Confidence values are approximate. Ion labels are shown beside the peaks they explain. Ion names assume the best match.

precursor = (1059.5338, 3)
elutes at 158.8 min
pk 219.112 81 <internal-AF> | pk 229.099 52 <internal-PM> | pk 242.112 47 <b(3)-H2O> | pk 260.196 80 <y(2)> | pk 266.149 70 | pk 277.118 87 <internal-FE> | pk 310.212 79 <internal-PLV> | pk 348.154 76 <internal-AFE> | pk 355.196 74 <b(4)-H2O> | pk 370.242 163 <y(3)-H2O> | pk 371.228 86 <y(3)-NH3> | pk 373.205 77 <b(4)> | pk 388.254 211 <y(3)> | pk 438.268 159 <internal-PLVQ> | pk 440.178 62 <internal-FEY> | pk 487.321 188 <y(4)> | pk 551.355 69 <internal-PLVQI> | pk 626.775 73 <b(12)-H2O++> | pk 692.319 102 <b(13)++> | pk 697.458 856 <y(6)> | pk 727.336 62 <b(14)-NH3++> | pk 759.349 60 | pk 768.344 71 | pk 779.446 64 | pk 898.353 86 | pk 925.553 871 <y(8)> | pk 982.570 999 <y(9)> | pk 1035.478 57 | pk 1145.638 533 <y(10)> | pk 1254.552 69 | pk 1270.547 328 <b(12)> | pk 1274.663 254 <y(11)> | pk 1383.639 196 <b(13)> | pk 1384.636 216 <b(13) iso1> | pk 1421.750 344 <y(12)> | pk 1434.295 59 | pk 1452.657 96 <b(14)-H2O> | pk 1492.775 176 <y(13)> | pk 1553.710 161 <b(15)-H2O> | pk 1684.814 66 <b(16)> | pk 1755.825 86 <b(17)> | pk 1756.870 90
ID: GTTLINSSHDDELSTLAFEYGPMPLVQIK (0.90)
Formula: C141H222N34O47S | Monoisotopic mass: 3175.5747 Da | Precursor mass error: +1.5 ppm | Matched intensity: 92% | Protein match: ARF guanine-nucleotide exchange factor 2 (GEA2, P39993) | Position in protein: 867-895 | Species: Saccharomyces cerevisiae | Precursor neutral mass: 3175.580 Da

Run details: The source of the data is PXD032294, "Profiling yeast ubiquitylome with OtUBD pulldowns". Derived from Saccharomyces cerevisiae. Conditions of this sample: material: whole cell lysate, affinity pulldown eluate; medium: YPD; time: mid-exponential phase. Digestion protease: trypsin. Acquired on Q Exactive.